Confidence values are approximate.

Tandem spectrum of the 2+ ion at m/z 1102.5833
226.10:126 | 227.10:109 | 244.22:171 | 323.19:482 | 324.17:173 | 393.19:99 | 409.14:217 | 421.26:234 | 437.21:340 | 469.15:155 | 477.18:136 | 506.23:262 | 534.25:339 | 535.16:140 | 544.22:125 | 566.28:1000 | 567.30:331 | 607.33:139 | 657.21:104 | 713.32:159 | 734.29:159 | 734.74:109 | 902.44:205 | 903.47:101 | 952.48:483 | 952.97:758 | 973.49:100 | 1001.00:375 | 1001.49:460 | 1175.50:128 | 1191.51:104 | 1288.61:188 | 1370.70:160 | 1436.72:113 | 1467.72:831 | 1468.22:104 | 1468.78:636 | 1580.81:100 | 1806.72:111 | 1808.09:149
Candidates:
  [+43.0058]-C[+57.0215]PPPELPGGPSVFIFPPKPK (85%)
PTMs: carbamylation on the N-terminus and carbamidomethylation on C1; Calculated mass: 2203.1500 Da; Cleavages seen: 11 of 19; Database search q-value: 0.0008; Observed mass: 2203.152 Da; Order not fixed by the main ion series: P3-E5, G9-V12, F13-I14, P17-K18, P19-K20
Explained peaks: y2-H2O = 226.10 | y2 = 244.22 | y4 = 469.15 | b4-H2O = 477.18 | y5 = 566.28 | y5 iso1 = 567.30 | y12^2 = 657.21 | y6 = 713.32 | y14^2 = 734.29 | y18^2 = 952.97 | y8 = 973.49 | y19^2 = 1001.49 | y13 = 1370.70 | y14 = 1467.72 | y15 = 1580.81

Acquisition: Digest: trypsin. The experiment used HCD for fragmentation. MS2 resolution: low (0.5 m/z tolerance).